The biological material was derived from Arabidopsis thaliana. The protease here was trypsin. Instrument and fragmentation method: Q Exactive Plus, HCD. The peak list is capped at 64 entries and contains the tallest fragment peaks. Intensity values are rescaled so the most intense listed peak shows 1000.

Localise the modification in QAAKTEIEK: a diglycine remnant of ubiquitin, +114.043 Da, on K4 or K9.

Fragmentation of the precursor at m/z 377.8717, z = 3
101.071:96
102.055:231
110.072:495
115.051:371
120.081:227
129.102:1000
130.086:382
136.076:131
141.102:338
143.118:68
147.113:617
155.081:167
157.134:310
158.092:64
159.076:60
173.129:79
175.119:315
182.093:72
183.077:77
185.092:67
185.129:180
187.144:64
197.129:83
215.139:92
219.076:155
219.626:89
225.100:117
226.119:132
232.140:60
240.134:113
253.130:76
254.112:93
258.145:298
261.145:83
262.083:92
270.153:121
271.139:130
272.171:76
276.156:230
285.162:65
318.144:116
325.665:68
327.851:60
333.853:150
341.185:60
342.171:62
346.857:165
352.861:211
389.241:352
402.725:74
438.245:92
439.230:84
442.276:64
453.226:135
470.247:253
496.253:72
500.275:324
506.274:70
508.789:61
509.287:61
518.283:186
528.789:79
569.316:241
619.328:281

The peptide is QAAK(gg)TEIEK, with the modification on K4. Putting the modification on K4 matches y1 at 147.113, y3 at 389.241 and y5 at 619.328; putting it on K9 does not.

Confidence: very high, 99%
Fragment assignments: 147.113: y1 | 276.156: y2 | 389.241: y3 | 518.283: y4 | 619.328: y5 | 271.139: b3 | 129.102: y1-H2O | 130.086: y1-NH3 | 258.145: y2-H2O | 500.275: y4-H2O | 182.093: b2-H2O | 183.077: b2-NH3 | 253.130: b3-H2O | 254.112: b3-NH3 | 496.253: b4-NH3 | 101.071: a1 | 102.055: imm(E)